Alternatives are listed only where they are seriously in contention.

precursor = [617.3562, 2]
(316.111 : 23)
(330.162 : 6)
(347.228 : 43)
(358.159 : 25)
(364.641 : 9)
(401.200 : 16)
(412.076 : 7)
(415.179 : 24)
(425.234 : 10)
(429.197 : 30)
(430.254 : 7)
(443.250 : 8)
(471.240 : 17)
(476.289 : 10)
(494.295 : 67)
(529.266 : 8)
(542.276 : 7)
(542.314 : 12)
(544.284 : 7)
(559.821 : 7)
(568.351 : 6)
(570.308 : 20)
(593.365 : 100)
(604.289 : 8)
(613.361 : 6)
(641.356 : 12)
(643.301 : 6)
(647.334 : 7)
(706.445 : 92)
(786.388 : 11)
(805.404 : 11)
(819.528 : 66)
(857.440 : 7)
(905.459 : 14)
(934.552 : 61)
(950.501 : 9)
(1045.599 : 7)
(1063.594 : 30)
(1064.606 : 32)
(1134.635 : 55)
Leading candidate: VAEDILVFSLK
Match probability: 0.99
Lower-ranked matches: none close
Matched intensity: 77% | Bond coverage: 8 of 10 | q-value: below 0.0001 | Residues the ladder does not order: S9-K11
Assigned peaks: 316.11 -> internal-AED, 347.23 -> y3, 358.16 -> internal-EDI, 415.18 -> b4, 429.20 -> internal-AEDI, 471.24 -> internal-EDIL, 476.29 -> y4-H2O, 494.30 -> y4, 593.37 -> y5, 641.36 -> b6, 706.45 -> y6, 819.53 -> y7, 934.55 -> y8, 1045.60 -> y9-H2O, 1063.59 -> y9, 1064.61 -> y9 isotope, 1134.64 -> y10

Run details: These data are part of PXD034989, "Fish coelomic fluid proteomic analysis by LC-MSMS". Protease: trypsin. Mass spectrometer used: timsTOF Pro.